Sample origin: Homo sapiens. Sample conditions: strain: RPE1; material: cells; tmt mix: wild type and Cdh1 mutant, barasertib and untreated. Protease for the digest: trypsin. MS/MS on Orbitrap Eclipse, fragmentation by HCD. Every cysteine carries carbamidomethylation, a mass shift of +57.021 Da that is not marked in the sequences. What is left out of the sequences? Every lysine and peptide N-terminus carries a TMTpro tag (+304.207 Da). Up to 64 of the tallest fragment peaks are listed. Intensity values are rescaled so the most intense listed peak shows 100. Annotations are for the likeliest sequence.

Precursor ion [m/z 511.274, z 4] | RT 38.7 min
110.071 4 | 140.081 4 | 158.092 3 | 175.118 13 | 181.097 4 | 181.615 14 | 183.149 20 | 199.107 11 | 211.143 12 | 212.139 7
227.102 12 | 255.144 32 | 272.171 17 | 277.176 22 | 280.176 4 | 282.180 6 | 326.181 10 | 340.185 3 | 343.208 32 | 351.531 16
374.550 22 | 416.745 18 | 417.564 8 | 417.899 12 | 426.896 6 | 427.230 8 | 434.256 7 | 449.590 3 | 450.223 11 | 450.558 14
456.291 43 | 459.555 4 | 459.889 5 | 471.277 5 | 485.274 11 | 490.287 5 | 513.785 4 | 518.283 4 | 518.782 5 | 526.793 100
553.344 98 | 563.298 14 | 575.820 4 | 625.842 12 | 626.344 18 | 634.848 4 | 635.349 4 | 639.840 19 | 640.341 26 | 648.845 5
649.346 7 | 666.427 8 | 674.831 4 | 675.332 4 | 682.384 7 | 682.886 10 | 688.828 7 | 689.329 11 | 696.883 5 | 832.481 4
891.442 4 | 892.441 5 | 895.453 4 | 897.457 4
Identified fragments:
ion	m/z
y1 +R	175.118
y2 +P	272.171
y3 +A	343.208
y4 +L	456.291
y5 +P	553.344
y5++	277.176
y6 +L	666.427
b1 +E	434.256
b2 +E	563.298
b4 +LR	832.481
b4++	416.745
b5++ +H	485.274
b8++ +T[+79.9663]PE	688.828
b8+++	459.555
y1-NH3	158.092
y2-NH3	255.144
y3-NH3	326.181
y11-NH3++	675.332
b6-H3PO4++	526.793
b8-H3PO4++	639.840
internal-LP-CO	183.149
internal-PE-CO	199.107
internal-LP	211.143
internal-PE	227.102
internal-PLA	282.180
internal-PEL	340.185
Imm-H	110.071
b8+++ M+1	459.889
b8-H3PO4++ M+1	640.341
b8++ M+1	689.329
Assignment: EELRHT[+79.9663]PELPLAPR
P(correct): 99%
Other contenders: -
Formula: C81[13C]7H146N23[15N]2O28P
Theoretical neutral mass: 2041.0682 Da
Intensity explained: 70%
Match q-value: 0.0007
Taxon: Homo sapiens
Measured neutral mass: 2041.067 Da
Stretches of unproven order: L3-R4, T6-E8